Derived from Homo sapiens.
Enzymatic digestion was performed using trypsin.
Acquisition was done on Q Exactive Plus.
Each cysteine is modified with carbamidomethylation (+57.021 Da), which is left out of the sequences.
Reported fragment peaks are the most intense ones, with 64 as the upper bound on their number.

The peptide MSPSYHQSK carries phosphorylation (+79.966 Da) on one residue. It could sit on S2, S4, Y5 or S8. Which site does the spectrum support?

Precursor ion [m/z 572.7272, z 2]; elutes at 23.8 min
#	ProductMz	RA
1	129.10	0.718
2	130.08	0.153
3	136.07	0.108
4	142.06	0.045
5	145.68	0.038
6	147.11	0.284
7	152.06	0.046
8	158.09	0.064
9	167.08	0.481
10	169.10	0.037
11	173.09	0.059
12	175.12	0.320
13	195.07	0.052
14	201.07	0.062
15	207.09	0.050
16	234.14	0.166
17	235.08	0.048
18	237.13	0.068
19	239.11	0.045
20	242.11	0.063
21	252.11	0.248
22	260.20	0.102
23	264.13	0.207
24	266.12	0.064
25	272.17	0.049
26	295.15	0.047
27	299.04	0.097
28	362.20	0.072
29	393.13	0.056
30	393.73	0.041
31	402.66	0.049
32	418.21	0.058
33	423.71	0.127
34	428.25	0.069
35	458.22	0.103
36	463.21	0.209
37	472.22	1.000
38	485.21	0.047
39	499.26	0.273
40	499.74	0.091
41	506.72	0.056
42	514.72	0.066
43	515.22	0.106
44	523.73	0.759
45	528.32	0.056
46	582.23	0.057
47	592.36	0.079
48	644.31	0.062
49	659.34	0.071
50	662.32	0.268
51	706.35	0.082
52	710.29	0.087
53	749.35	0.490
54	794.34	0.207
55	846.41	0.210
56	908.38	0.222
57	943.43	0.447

The modification is on S2: MS[Phospho]PSYHQSK. Take y7^2 at 423.71, y6 at 749.35 and y7 at 846.41: this evidence fits S2 and not S4. The fragment evidence, y5 at 662.32, y6 at 749.35 and y7 at 846.41, agrees with S2 but not with Y5. y4 at 499.26, y5 at 662.32 and y6 at 749.35: consistent with S2, not with S8.

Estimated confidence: 99%
Assigned peaks: precursor-H3PO4^2 523.73, y1-H2O 129.10, y6 749.35, y1 147.11, y4 499.26, y5 662.32, y7 846.41, y2 234.14, y1-NH3 130.08, y7^2 423.71, y8-H3PO4^2 458.22, b2 299.04, y3 362.20, y5-H2O 644.31, b2-H3PO4 201.07, int PSYH 485.21